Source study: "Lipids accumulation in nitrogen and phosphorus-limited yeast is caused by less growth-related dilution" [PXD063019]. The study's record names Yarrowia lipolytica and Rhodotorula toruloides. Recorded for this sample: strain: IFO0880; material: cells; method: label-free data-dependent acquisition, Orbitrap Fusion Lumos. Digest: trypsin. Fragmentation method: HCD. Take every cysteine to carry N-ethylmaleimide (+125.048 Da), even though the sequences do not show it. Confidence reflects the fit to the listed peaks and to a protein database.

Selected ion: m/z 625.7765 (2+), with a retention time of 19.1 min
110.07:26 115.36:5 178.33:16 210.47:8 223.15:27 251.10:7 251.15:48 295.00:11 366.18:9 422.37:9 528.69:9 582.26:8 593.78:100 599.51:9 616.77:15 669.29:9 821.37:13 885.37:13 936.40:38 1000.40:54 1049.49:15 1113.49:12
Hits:
* HLDSESYPM(+15.99)R - 99%
Molecular formula: C52H79N15O19S | Calculated mass: 1249.5397 Da | Precursor mass error: -1.0 ppm | Share of listed intensity explained: 83% | Bonds covered: 5 of 9 | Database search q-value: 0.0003 | Observed mass: 1249.538 Da
Explained peaks:
- imm. H, 110.07
- a2, 223.15
- internal-SY, 251.10
- b2, 251.15
- b3, 366.18
- b5, 582.26
- parent-CH4SO²⁺, 593.78
- parent-H2O²⁺, 616.77
- b6, 669.29
- y7, 885.37
- y8-CH4SO, 936.40
- y8, 1000.40
- y9-CH4SO, 1049.49
- y9, 1113.49